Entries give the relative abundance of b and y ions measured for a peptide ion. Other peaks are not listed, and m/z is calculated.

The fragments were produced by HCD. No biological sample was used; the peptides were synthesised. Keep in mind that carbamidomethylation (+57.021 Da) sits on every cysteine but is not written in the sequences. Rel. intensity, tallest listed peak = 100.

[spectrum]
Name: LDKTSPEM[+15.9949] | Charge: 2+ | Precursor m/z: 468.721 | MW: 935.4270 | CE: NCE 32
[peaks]
166.053   100% = y1
229.118   8% = b2
295.096   6% = y2
392.149   44% = y3
458.261   7% = b4
479.181   10% = y4
545.293   14% = b5
642.346   6% = b6
708.323   18% = y6
771.388   12% = b7
823.350   22% = y7

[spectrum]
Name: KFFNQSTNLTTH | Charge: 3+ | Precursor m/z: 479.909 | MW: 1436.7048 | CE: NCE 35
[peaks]
129.066   3% = y2(2+)
156.077   100% = y1
236.132   1% = y4(2+)
257.124   45% = y2
269.145   9% = b4(2+)
276.171   9% = b2
333.174   2% = b5(2+)
358.172   39% = y3
387.193   2% = y7(2+)
423.239   16% = b3
471.256   17% = y4
537.282   11% = b4
585.299   18% = y5
665.341   7% = b5
686.347   9% = y6
752.373   2% = b6
773.379   4% = y7
853.420   1% = b7
967.463   1% = b8

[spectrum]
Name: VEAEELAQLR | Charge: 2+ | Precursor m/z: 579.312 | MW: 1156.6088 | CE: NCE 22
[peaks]
175.119   10% = y1
229.118   100% = b2
288.203   12% = y2
300.155   23% = b3
416.262   18% = y3
429.198   14% = b4
429.738   1% = y7(2+)
465.256   14% = y8(2+)
487.299   40% = y4
529.777   9% = y9(2+)
558.241   10% = b5
600.383   25% = y5
671.325   9% = b6
729.425   24% = y6
742.362   4% = b7
858.468   22% = y7
870.420   3% = b8
929.505   69% = y8
983.504   2% = b9
1058.548   5% = y9

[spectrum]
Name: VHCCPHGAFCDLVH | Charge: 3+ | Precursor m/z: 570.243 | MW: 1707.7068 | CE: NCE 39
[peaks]
156.077   100% = y1
237.135   25% = b2
255.145   10% = y2
368.229   1% = y3
396.157   3% = b6(2+)
397.165   4% = b3
424.668   4% = b7(2+)
460.187   4% = b8(2+)
483.256   2% = y4
528.240   1% = y9(2+)
533.721   1% = b9(2+)
557.196   3% = b4
643.287   1% = y5
671.250   3% = b11(2+)
918.414   2% = y8
1152.526   1% = y10

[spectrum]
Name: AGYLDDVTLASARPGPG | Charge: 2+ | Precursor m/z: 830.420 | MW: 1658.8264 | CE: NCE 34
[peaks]
173.092   35% = y2
230.114   16% = y3
292.129   78% = b3
327.166   41% = y4
405.213   8% = b4
483.267   19% = y5
520.240   12% = b5
554.305   25% = y6
635.267   9% = b6
641.337   71% = y7
712.374   89% = y8
734.336   3% = b7
825.458   46% = y9
835.383   3% = b8
926.505   100% = y10
1025.574   20% = y11
1140.601   18% = y12
1255.628   22% = y13
1333.675   3% = b13
1368.712   3% = y14

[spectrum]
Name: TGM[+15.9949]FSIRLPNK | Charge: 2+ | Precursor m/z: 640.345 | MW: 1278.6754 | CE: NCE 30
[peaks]
147.113   48% = y1
159.076   15% = b2
261.156   7% = y2
306.112   52% = b3
358.208   70% = y3
453.180   7% = b4
471.293   22% = y4
487.793   15% = y8(2+)
561.310   59% = y9(2+)
589.821   44% = y10(2+)
627.394   48% = y5
740.478   37% = y6
827.510   81% = y7
922.482   56% = b8
974.578   100% = y8
1133.577   22% = b10

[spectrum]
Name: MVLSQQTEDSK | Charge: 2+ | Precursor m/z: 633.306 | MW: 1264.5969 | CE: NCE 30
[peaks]
147.113   5% = y1
231.116   88% = b2
234.145   17% = y2
344.200   12% = b3
349.172   9% = y3
418.193   3% = y7(2+)
431.232   4% = b4
461.709   3% = y8(2+)
478.214   10% = y4
518.251   13% = y9(2+)
559.291   11% = b5
579.262   20% = y5
687.349   2% = b6
707.321   17% = y6
835.379   19% = y7
922.411   90% = y8
1035.495   100% = y9
1134.564   10% = y10

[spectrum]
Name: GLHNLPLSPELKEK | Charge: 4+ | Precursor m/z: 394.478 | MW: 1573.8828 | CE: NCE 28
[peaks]
147.113   8% = y1
171.113   2% = b2
259.171   10% = y4(2+)
268.153   4% = b5(2+)
276.155   8% = y2
308.172   23% = b3
315.187   1% = y8(3+)
316.679   28% = b6(2+)
347.538   38% = y9(3+)
372.219   100% = y6(2+)
373.221   11% = b7(2+)
404.250   12% = y3
415.735   62% = y7(2+)
416.737   9% = b8(2+)
422.215   48% = b4
472.277   11% = y8(2+)
517.334   19% = y4
520.803   30% = y9(2+)
535.299   42% = b5
577.345   4% = y10(2+)
632.352   3% = b6
646.377   16% = y5
743.430   40% = y6
745.436   5% = b7
830.462   31% = y7
832.468   4% = b8
943.546   8% = y8